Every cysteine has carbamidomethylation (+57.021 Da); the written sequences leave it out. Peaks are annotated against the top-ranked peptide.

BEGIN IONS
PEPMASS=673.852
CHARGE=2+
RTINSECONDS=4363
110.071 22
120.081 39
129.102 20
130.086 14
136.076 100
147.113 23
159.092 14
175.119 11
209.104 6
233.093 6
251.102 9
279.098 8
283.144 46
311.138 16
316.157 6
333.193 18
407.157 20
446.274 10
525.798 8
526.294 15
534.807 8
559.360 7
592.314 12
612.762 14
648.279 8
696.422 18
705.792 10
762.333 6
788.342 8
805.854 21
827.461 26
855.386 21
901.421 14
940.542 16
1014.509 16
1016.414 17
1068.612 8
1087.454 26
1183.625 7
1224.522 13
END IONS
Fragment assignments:
147.11  y1+
333.19  y2+
446.27  y3+
559.36  y4+
696.42  y5+
827.46  y6+
940.54  y7+
1068.61  y8+
534.81  y8++
1183.63  y9+
592.31  y9++
279.10  b2+
407.16  b3+
788.34  b6+
901.42  b7+
1014.51  b8+
129.10  y1-H2O+
130.09  y1-NH3+
526.29  y8-NH3++
251.10  a2+
110.07  imm(H)
136.08  imm(Y)
159.09  imm(W)
Top candidate: YDQLMHLLWK
Confidence in the match: near certain
Modified residues: none
Molecular formula: C64H95N15O15S
Matched intensity: 60%
Cleavages seen: 9 of 9
Precursor neutral mass: 1345.689 Da
Residues the ladder does not order: none

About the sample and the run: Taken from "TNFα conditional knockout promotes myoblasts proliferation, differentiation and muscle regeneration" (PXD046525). Sample source (organism): Mus musculus. Conditions of this sample: material: primary myoblasts; genotype: floxed control (Tnf flox); time: 2 days differentiation; extract: cytoplasmic protein fraction. Proteins were proteolysed with trypsin. Instrument: Orbitrap Exploris 480 (fragmentation by HCD).